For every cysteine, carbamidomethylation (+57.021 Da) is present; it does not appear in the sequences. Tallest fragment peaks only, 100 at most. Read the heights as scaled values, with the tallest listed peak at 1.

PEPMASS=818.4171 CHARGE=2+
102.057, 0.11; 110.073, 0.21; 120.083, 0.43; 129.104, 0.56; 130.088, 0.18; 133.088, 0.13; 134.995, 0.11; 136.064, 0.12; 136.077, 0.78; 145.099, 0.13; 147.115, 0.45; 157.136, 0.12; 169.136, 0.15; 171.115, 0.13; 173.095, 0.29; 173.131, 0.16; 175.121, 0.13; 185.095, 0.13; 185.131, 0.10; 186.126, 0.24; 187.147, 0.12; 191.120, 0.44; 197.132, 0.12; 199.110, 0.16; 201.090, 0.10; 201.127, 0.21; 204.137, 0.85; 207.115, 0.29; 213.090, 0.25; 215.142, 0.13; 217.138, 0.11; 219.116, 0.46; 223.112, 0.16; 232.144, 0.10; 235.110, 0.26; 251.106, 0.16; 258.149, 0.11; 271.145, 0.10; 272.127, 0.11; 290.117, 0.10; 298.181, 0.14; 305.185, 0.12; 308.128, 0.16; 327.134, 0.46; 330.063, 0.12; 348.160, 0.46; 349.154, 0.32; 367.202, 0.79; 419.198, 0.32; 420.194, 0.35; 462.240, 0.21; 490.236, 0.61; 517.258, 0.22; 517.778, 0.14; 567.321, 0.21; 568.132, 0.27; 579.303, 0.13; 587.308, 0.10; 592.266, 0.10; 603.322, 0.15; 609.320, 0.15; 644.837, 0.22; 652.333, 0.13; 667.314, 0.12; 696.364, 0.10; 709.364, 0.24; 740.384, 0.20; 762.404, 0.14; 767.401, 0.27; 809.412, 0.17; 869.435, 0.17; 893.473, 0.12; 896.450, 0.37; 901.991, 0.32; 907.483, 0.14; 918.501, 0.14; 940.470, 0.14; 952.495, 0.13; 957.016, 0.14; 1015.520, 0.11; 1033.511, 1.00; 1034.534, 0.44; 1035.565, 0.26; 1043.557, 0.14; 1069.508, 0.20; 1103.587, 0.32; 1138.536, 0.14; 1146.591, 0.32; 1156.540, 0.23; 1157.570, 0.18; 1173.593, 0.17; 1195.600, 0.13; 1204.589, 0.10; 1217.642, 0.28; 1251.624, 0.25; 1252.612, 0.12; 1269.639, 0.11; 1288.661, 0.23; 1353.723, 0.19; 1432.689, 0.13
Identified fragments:
m/z 147.115: y1 +K
m/z 204.137: y2 +G
m/z 367.202: y3 +Y
m/z 567.321: y5 +SI
m/z 696.364: y6 +E
m/z 767.401: y7 +A
m/z 896.450: y8 +E
m/z 1033.511: y9 +H
m/z 517.258: y9 2+
m/z 1146.591: y10 +I
m/z 1217.642: y11 +A
m/z 609.320: y11 2+
m/z 1288.661: y12 +A
m/z 644.837: y12 2+
m/z 709.364: y13 2+ +E
m/z 219.116: b2 +AF
m/z 348.160: b3 +E
m/z 419.198: b4 +A
m/z 490.236: b5 +A
m/z 603.322: b6 +I
m/z 740.384: b7 +H
m/z 869.435: b8 +E
m/z 940.470: b9 +A
m/z 1069.508: b10 +E
m/z 1156.540: b11 +S
m/z 1269.639: b12 +I
m/z 1432.689: b13 +Y
m/z 129.104: y1-H2O
m/z 130.088: y1-NH3
m/z 186.126: y2-H2O
m/z 1138.536: b11-H2O
m/z 1251.624: b12-H2O
m/z 191.120: a2
m/z 462.240: a5
m/z 809.412: precursor-H2O 2+
m/z 157.136: int(AI-CO)
m/z 173.095: int(EA-CO)
m/z 173.131: int(SI-CO)
m/z 185.131: int(AI)
m/z 201.090: int(EA)
m/z 201.127: int(SI)
m/z 272.127: int(EAA)
m/z 102.057: E immonium
m/z 110.073: H immonium
m/z 120.083: F immonium
m/z 136.077: Y immonium
Interpretation: AFEAAIHEAESIYGK
Reliability: very high, 99%
Elemental formula: C74H110N18O24; Precursor mass error: +15.6 ppm; Matched intensity: 60%; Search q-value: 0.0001; Neutral mass: 1634.820 Da

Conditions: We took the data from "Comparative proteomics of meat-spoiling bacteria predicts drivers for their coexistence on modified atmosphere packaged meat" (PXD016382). The sample: material: bacterial cells; medium: meat simulation medium; time: exponential growth phase. The protease here was trypsin. The instrument was Q Exactive HF-X, and the fragmentation method was HCD.